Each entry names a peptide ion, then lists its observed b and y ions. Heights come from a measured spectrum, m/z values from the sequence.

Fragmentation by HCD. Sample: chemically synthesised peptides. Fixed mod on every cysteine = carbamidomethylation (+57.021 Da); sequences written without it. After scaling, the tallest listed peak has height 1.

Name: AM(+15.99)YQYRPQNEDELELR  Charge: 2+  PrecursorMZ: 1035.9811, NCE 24
175.119; 0.364 = y(1) / 219.080; 0.041 = b(2) / 288.203; 0.801 = y(2) / 530.330; 0.230 = y(4)
659.372; 1.000 = y(5) / 774.399; 0.094 = y(6) / 829.366; 0.143 = b(6) / 926.945; 0.091 = y(14)++
1000.463; 0.105 = y(15)++ / 1242.596; 0.262 = y(10) / 1412.590; 0.534 = b(11) / 1541.633; 0.091 = b(12)
1783.759; 0.268 = b(14) / 1896.843; 0.068 = b(15)

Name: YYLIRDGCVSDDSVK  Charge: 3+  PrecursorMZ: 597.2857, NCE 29
147.113; 0.092 = y(1) / 246.181; 0.011 = y(2) / 327.134; 0.145 = b(2) / 333.213; 0.056 = y(3)
440.218; 0.027 = b(3) / 448.240; 0.066 = y(4) / 563.267; 0.027 = y(5) / 614.295; 0.010 = b(10)++
619.278; 0.075 = y(11)++ / 650.299; 0.104 = y(6) / 675.820; 0.266 = y(12)++ / 732.362; 1.000 = y(13)++
749.368; 0.031 = y(7) / 813.893; 0.372 = y(14)++ / 881.452; 0.011 = b(7) / 966.420; 0.036 = y(9)
1041.482; 0.023 = b(8) / 1081.447; 0.013 = y(10)

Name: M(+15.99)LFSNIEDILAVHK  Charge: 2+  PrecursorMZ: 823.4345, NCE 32
147.113; 0.132 = y(1) / 261.127; 0.887 = b(2) / 284.172; 0.892 = y(2) / 383.240; 0.384 = y(3)
408.195; 1.000 = b(3) / 454.277; 0.468 = y(4) / 495.227; 0.073 = b(4) / 519.303; 0.092 = y(9)++
567.361; 0.329 = y(5) / 576.325; 0.030 = y(10)++ / 609.270; 0.105 = b(5) / 619.841; 0.043 = y(11)++
680.445; 0.267 = y(6) / 693.375; 0.074 = y(12)++ / 722.354; 0.124 = b(6) / 795.472; 0.247 = y(7)
924.515; 0.677 = y(8) / 966.424; 0.062 = b(8) / 1037.599; 0.294 = y(9) / 1079.508; 0.050 = b(9)
1151.642; 0.300 = y(10) / 1238.674; 0.798 = y(11) / 1385.742; 0.541 = y(12) / 1498.826; 0.047 = y(13)

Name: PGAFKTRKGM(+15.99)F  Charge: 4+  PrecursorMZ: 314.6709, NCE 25
155.081; 0.478 = b(2) / 166.086; 0.590 = y(1) / 226.119; 1.000 = b(3) / 251.145; 0.035 = b(5)++
315.187; 0.221 = b(9)+++ / 364.199; 0.227 = b(10)+++ / 373.187; 0.202 = b(4) / 378.197; 0.289 = y(6)++
386.874; 0.232 = y(10)+++ / 442.245; 0.248 = y(7)++ / 443.767; 0.034 = b(8)++ / 472.277; 0.093 = b(9)++
515.779; 0.137 = y(8)++ / 755.387; 0.032 = y(6)

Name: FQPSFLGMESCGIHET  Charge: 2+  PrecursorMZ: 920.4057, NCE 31
276.134; 1.000 = b(2) / 386.167; 0.641 = y(3) / 499.251; 0.050 = y(4) / 556.273; 0.189 = y(5)
607.287; 0.052 = b(5) / 690.800; 0.044 = y(12)++ / 716.303; 0.150 = y(6) / 720.372; 0.055 = b(6)
782.842; 0.533 = y(14)++ / 803.335; 0.365 = y(7) / 932.378; 0.280 = y(8) / 1063.418; 0.152 = y(9)
1120.440; 0.910 = y(10) / 1233.524; 0.359 = y(11) / 1380.592; 0.160 = y(12) / 1467.624; 0.098 = y(13)
1564.677; 0.483 = y(14)